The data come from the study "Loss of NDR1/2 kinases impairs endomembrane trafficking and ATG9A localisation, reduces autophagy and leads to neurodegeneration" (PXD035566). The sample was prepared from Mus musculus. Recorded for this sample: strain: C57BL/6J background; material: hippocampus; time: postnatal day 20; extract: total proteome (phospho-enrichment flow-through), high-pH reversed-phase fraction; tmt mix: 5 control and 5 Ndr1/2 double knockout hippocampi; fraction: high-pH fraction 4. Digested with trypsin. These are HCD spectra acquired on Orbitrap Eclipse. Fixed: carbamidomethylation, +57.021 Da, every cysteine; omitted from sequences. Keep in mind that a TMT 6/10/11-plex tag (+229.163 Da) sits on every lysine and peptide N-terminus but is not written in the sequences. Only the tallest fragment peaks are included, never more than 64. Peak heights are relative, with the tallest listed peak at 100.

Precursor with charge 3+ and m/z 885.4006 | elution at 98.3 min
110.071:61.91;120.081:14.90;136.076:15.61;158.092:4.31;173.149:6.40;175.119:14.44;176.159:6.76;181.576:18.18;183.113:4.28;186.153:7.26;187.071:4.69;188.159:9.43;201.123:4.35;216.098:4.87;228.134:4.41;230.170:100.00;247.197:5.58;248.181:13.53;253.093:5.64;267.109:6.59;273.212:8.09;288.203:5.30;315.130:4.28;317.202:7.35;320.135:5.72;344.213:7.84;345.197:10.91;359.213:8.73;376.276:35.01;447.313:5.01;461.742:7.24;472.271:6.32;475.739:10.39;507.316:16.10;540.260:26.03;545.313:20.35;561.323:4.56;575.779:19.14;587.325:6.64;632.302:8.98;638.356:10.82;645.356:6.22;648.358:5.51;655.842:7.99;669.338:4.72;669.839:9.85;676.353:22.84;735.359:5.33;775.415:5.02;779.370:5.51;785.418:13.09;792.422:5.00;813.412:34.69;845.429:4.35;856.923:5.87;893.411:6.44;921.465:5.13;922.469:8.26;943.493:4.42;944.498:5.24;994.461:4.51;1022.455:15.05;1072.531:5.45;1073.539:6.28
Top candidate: NQCFGGEYM[Oxidation]GEVFDHMMK
ID confidence: confident, 99%
Not ruled out: none
Formula: C109[13C]8H174N26[15N]2O34S4
Calculated monoisotopic mass: 2653.1839 Da
Precursor error: -1.5 ppm
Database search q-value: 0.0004
Precursor neutral mass: 2653.180 Da
Residues whose order the peaks leave open: Y8-D14
Peak labels: 110.071: Imm-H; 120.081: Imm-F; 136.076: Imm-Y; 230.170: whole tag; 344.213: b1; 376.276: y1; 472.271: b2; 507.316: y2; 632.302: b3; 638.356: y3; 775.415: y4; 779.370: b4; 893.411: b6; 994.461: a7; 1022.455: b7